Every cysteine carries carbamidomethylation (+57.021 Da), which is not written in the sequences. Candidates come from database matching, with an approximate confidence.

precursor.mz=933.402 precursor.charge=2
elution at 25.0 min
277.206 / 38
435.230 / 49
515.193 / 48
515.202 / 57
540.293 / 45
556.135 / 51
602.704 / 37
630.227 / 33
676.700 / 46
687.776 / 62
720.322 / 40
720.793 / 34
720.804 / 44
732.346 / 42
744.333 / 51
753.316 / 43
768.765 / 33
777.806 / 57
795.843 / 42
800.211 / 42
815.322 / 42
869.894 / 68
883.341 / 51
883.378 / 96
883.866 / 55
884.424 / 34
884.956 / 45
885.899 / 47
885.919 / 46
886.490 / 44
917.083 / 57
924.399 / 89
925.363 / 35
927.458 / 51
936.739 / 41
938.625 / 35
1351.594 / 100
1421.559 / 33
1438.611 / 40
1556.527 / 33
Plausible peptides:
- LAQDPY[Phospho]RLAQDPY[Phospho]R, probability 90%
Modified residues: phosphorylation on Y6 and phosphorylation on Y13
Elemental formula: C76H118N22O29P2
Calculated mass: 1864.7910 Da
Matched intensity: 20%
Bonds covered: 4 of 13
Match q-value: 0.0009
Organism: Homo sapiens
Order not shown by the fragments: L1-D4, P5-R7, L8-Q10, P12-R14
Labelled peaks: b11 at 1351.594, b7 at 924.399, y3 at 515.202, y10 at 1438.611, prec-H3PO4++ at 884.424, y4 at 630.227, y10-NH3 at 1421.559

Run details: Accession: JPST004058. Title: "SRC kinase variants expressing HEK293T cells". Organism(s): Homo sapiens. Sample details: strain: HEK293T; material: cell lysate; extract: TiO2 phosphopeptide enrichment. Digestion enzyme: trypsin.